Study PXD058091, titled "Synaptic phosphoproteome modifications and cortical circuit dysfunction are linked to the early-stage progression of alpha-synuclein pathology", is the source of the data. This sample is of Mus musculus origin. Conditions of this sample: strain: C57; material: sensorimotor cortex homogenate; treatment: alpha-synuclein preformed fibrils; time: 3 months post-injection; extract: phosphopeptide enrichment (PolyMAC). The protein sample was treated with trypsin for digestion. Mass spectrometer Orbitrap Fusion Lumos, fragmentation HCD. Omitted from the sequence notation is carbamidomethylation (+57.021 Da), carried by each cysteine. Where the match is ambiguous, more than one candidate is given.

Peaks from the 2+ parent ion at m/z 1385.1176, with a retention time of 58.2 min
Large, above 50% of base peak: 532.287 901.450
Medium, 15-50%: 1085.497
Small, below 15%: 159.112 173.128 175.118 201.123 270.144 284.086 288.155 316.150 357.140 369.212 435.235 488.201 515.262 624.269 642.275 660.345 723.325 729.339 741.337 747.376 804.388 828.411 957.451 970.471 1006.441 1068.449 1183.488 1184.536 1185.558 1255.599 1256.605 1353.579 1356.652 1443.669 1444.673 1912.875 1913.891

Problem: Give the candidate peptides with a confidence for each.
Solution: TVSVEGDAPGSDLSTAVDS[Phospho]PGSQPPYR
Confidence: 0.99

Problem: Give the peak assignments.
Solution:
- y4, 532.287
- y8, 901.450
- y10-H3PO4, 1085.497
- y9-H3PO4, 970.471
- internal PGSD, 357.140
- b3-H2O, 270.144
- b2, 201.123
- y5, 660.345
- b4-H2O, 369.212
- a2, 173.128
- y9, 1068.449
- y4-NH3, 515.262
- y12-H3PO4 isotope, 1256.605
- y12-H3PO4, 1255.599
- b8-H2O, 741.337
- y6, 747.376
- y13-H3PO4, 1356.652
- b3, 288.155
- y3, 435.235
- y1, 175.118
- internal SVE, 316.150
- y12, 1353.579

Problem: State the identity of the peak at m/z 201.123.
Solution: m/z 201.123 represents b2, namely the first 2 residues (TV), charge 1+.

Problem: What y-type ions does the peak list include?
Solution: y1, y3, y4, y5, y6, y8, y9 and y12.